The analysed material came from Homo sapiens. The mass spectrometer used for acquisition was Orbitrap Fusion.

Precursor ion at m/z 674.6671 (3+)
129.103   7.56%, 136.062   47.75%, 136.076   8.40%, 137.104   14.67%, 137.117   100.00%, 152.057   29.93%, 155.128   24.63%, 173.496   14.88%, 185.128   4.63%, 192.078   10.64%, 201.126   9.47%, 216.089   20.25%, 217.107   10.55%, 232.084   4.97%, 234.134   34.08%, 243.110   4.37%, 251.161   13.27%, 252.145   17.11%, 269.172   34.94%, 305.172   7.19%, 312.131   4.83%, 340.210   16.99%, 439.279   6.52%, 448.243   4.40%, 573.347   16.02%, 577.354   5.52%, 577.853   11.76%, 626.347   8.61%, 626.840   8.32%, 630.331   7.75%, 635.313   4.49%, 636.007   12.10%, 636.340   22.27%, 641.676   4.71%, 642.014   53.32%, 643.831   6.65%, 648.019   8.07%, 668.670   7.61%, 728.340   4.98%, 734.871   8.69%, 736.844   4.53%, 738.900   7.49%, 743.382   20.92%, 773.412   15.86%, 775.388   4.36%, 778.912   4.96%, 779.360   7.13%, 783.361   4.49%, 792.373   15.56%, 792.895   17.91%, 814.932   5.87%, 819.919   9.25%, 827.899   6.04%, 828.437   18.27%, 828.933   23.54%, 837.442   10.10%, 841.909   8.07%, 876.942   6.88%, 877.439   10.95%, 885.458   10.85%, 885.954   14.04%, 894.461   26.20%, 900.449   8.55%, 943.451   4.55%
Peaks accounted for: 155.128 [y1], 269.172 [y2], 340.210 [y3], 439.279 [y4], 573.347 [y10 2+], 738.900 [y13 2+], 943.451 [y16 2+], 251.161 [b2], 635.313 [b10 2+], 728.340 [b12 2+], 792.373 [b13 2+], 841.909 [b14 2+], 137.117 [y1-H2O], 252.145 [y2-NH3], 773.412 [y14-H3PO4 2+], 837.442 [y15-H3PO4 2+], 894.461 [y16-H3PO4 2+], 234.134 [b2-NH3], 448.243 [b4-H3PO4], 643.831 [b11-H3PO4 2+], 743.382 [b13-H3PO4 2+], 783.361 [b13-H2O 2+], 828.437 [b15-H3PO4 2+], 885.458 [b16-H3PO4 2+], 642.014 [precursor-H3PO4 3+], 668.670 [precursor-H2O 3+], 243.110 [int(NQ)], 828.933 [b15-H3PO4 2+ 13C], 885.954 [b16-H3PO4 2+ 13C]
Interpretation: K(+8)NQS(ph)SEDILR(+10)DAQVANK(+8) (high); else K(+8)NQSS(ph)EDILR(+10)DAQVANK(+8) (very low)
Localization is not certain.
Elemental formula: C60[13C]18H135N18[15N]8O33P
Theoretical neutral mass: 2020.9789 Da
Protein: Apoptosis-stimulating of p53 protein 2 (TP53BP2, Q13625)
Residues: 477-493
Observed mass: 2020.979 Da
Residues whose order the peaks leave open: Q3-S4, S5-D7, I8-R10, D11-A12